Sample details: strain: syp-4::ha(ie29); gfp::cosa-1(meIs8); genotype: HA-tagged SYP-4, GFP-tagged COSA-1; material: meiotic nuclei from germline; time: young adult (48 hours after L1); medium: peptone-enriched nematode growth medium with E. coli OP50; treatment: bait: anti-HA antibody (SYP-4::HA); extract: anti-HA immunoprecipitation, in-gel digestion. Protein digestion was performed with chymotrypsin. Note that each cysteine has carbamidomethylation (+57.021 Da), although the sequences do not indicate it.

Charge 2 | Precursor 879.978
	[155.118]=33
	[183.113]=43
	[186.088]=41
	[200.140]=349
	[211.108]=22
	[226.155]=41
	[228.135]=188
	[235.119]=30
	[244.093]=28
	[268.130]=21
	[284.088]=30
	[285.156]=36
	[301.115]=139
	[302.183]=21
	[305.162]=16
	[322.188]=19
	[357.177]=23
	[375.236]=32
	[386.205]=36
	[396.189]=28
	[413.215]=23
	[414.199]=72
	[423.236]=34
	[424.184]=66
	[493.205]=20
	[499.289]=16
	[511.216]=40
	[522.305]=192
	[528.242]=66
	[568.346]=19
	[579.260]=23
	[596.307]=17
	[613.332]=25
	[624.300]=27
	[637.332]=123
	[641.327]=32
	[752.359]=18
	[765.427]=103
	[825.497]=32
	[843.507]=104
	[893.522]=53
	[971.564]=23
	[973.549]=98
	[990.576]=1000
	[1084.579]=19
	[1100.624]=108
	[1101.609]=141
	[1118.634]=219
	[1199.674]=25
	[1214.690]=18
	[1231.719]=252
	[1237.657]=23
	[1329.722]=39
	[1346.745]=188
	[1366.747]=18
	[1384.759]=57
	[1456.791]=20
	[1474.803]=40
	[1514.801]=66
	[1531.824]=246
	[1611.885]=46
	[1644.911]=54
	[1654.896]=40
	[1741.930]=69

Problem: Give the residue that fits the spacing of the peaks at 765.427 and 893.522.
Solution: The gap is 128.095, which matches lysine (K), residue mass 128.095.

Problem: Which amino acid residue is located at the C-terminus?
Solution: Phenylalanine, symbol F.

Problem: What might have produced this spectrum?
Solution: NIGQDIQPKKDVTRF
Confidence in the match: 99%

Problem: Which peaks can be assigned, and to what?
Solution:
322.19: y2 +RF
423.24: y3 +T
522.31: y4 +V
637.33: y5 +D
765.43: y6 +K
893.52: y7 +K
990.58: y8 +P
1118.63: y9 +Q
1231.72: y10 +I
1346.75: y11 +D
1474.80: y12 +Q
1531.82: y13 +G
1644.91: y14 +I
228.14: b2 +NI
285.16: b3 +G
413.22: b4 +Q
528.24: b5 +D
641.33: b6 +I
1237.66: b11
305.16: y2-17
973.55: y8-17
1100.62: y9-18
1101.61: y9-17
1214.69: y10-17
1329.72: y11-17
1456.79: y12-18
1514.80: y13-17
211.11: b2-17
268.13: b3-17
396.19: b4-17
511.22: b5-17
624.30: b6-17
752.36: b7-17
200.14: a2
613.33: a6
186.09: GQ internal
226.16: PK internal
244.09: QD internal
301.12: GQD internal
357.18: QDI internal
414.20: IGQD internal
568.35: PKKDV internal

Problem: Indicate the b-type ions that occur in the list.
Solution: b2, b3, b4, b5, b6 and b11.

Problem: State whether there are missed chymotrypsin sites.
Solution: No missed cleavages.

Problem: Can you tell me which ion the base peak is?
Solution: At m/z 990.576 the ion is y8, which denotes the last 8 residues (PKKDVTRF), charge 1+.